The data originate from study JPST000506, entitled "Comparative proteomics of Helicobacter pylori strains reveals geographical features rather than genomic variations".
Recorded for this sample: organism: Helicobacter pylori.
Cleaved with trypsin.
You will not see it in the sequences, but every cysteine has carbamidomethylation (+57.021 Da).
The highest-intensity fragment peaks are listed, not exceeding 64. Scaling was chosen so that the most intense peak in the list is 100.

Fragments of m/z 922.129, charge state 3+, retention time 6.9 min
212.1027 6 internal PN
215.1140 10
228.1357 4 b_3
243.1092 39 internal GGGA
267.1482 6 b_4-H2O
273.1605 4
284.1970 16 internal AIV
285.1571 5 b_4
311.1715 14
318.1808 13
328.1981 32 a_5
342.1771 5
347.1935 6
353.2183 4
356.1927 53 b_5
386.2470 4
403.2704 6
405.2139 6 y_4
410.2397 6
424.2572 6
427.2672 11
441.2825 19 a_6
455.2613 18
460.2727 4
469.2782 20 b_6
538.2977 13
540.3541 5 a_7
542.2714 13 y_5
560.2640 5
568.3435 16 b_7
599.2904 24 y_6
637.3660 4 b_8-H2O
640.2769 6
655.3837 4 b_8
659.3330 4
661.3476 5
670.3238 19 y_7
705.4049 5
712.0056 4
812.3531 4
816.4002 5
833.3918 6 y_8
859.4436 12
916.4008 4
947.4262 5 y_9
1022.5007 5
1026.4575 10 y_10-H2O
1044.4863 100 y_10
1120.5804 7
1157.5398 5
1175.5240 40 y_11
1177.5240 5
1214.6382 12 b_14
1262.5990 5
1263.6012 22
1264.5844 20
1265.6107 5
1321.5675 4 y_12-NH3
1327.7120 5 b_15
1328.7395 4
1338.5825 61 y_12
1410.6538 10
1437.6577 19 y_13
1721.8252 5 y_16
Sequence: IGGGAIVSLSSTGNLVYMPNYAGHGNSK, very high
Modifications: none
Calculated mass: 2763.3650 Da
Matched intensity: 68%